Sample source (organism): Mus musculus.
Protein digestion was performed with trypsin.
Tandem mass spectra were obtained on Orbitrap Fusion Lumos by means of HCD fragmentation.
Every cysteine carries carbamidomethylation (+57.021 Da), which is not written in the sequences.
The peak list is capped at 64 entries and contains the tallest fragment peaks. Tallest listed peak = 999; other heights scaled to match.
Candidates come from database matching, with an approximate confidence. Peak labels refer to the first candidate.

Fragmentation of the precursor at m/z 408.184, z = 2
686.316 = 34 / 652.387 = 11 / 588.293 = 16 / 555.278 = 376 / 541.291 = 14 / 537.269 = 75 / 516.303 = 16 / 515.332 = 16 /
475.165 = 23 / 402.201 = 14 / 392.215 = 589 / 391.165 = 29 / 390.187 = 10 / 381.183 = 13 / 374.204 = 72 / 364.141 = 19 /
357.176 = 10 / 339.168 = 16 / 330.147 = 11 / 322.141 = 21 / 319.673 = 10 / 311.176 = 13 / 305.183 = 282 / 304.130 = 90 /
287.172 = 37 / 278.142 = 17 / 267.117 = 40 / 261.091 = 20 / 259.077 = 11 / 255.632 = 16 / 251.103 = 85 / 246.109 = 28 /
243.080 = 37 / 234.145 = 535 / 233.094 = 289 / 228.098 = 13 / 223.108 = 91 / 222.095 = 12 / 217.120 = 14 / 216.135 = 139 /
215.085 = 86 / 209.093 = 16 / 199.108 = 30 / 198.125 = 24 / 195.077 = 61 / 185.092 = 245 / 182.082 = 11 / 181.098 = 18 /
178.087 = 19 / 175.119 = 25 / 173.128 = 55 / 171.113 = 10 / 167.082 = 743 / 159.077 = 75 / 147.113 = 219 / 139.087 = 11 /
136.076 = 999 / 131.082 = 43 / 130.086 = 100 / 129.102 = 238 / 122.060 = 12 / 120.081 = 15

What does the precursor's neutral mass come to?
In daltons, 814.353, from (m/z − 1.00728) × 2.

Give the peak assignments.
129.10 → y1-H2O
130.09 → y1-NH3
131.08 → int. SA-CO
136.08 → Imm-Y
147.11 → y1
159.08 → int. SA
216.14 → y2-H2O
217.12 → y2-NH3
223.11 → int. YS-CO
228.10 → int. SAS-H2O
233.09 → a2
234.15 → y2
243.08 → b2-H2O
246.11 → int. SAS
251.10 → int. YS
261.09 → b2
278.14 → y5^2+
287.17 → y3-H2O
304.13 → int. YSA-H2O
305.18 → y3
322.14 → int. YSA
374.20 → y4-H2O
392.22 → y4
537.27 → y5-H2O
555.28 → y5
686.32 → y6

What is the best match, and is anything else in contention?
EMYSASK
Confidence in the match: 99%